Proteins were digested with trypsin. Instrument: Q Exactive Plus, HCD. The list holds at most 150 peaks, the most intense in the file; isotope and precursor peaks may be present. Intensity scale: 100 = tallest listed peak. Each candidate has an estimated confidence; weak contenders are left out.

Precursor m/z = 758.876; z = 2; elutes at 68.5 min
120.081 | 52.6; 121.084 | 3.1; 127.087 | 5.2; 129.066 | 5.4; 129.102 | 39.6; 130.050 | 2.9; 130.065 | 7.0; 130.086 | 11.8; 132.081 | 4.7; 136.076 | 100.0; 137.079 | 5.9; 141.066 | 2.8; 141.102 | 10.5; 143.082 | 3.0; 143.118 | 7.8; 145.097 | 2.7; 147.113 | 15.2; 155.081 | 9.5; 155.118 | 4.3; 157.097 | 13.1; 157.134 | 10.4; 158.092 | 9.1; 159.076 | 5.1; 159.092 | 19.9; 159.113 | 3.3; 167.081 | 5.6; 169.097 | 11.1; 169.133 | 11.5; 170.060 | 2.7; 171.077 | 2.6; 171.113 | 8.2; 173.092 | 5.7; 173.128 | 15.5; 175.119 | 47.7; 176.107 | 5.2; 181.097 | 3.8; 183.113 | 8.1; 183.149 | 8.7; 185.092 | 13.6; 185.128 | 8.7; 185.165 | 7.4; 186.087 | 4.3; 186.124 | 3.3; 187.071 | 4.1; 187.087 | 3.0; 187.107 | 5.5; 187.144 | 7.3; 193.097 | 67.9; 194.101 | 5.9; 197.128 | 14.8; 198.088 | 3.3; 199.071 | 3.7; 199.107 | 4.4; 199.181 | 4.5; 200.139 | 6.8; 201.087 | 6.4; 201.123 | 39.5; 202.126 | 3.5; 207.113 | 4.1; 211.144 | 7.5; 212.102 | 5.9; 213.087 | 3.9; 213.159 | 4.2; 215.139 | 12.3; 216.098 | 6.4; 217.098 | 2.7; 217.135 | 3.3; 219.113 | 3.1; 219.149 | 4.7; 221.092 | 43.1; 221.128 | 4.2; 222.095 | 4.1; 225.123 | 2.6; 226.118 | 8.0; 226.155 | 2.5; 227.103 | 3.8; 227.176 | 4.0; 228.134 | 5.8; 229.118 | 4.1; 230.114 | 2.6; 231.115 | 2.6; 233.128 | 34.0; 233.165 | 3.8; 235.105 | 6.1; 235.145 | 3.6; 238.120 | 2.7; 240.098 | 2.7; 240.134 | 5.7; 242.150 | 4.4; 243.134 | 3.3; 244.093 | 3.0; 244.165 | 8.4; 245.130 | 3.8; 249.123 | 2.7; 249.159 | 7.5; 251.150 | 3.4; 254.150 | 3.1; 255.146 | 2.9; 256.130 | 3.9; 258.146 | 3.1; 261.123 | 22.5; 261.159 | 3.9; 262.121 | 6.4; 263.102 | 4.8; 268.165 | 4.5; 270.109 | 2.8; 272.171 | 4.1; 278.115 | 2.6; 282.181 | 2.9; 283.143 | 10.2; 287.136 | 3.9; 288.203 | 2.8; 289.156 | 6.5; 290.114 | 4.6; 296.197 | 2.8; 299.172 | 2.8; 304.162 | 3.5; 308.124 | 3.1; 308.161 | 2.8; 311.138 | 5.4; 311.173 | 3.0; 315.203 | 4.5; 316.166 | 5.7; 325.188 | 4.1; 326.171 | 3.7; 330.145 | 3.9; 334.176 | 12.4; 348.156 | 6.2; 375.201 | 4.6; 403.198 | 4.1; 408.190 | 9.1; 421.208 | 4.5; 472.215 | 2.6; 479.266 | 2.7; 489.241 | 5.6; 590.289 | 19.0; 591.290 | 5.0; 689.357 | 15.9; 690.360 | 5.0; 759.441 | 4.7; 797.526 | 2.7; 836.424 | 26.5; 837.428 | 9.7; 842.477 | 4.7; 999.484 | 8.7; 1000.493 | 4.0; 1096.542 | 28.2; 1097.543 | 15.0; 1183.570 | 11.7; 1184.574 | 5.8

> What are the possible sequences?
GYISPYFVTNAER (confident, 99%)

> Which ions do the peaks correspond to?
imm F at 120.081; imm F 13C at 121.084; imm Y at 136.076; imm Y 13C at 137.079; internal SP-CO at 157.097; y1-NH3 at 158.092; internal SP-H2O at 167.081; internal AE-CO at 173.092; internal IS-CO at 173.128; y1 at 175.119; internal IS-H2O at 183.113; internal SP at 185.092; internal NA at 186.087; a2 at 193.097; a2 13C at 194.101; internal TN-H2O at 198.088; internal AE at 201.087; internal IS at 201.123; internal IS 13C at 202.126; internal TN at 216.098; b2 at 221.092; b2 13C at 222.095; internal PY-CO at 233.128; internal PY at 261.123; internal YF-CO at 283.143; y2-NH3 at 287.136; y2 at 304.162; internal YF at 311.138; b3-H2O at 316.166; internal SPY-H2O at 330.145; b3 at 334.176; internal SPY at 348.156; y3 at 375.201; b4-H2O at 403.198; internal PYF at 408.190; b4 at 421.208; y4-NH3 at 472.215; y4 at 489.241; y5 at 590.289; y5 13C at 591.290; y6 at 689.357; y6 13C at 690.360; y7 at 836.424; y7 13C at 837.428; y8 at 999.484; y8 13C at 1000.493; y9 at 1096.542; y9 13C at 1097.543; y10 at 1183.570; y10 13C at 1184.574

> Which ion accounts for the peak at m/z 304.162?
The signal at m/z 304.162 is annotated y2: the last 2 residues (ER), charge 1+.

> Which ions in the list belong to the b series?
b2, b3 and b4.